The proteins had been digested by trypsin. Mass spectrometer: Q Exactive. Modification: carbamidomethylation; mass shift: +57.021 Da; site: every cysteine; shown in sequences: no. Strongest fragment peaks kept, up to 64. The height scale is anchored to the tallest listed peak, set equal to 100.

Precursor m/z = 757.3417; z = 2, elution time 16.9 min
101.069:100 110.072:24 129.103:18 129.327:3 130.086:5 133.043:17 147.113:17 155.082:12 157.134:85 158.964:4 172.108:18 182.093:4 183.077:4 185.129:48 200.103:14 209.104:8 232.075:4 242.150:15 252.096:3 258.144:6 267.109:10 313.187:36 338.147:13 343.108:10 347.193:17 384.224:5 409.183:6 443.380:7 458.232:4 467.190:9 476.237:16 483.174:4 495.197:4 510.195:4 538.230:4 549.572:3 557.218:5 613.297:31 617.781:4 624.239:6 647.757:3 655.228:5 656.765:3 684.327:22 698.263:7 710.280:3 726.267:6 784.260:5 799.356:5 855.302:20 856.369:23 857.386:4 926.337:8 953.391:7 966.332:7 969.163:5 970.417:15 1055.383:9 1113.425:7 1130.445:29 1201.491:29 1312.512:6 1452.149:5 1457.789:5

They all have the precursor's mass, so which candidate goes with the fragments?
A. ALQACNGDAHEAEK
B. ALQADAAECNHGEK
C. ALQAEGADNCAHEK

ALQACNGDAHEAEK, option A. Matched b and y ions by option: 13 for A, 6 for B and 6 for C.

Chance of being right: 99%
What each peak is:
147.113  y1
347.193  y3
476.237  y4
613.297  y5
684.327  y6
799.356  y7
856.369  y8
970.417  y9
1130.445  y10
1201.491  y11
185.129  b2
313.187  b3
384.224  b4
129.103  y1-18
130.086  y1-17
258.144  y2-18
458.232  y4-18
953.391  y9-17
1113.425  y10-17
557.218  y10-17^2
1312.512  y12-17
656.765  y12-17^2
157.134  a2
172.108  internal QA-28
200.103  internal QA
209.104  internal AH
232.075  internal AC
242.150  internal LQ
267.109  internal HE
338.147  internal AHE
409.183  internal AHEA
467.190  internal HEAE
110.072  immonium H
133.043  immonium C(cam)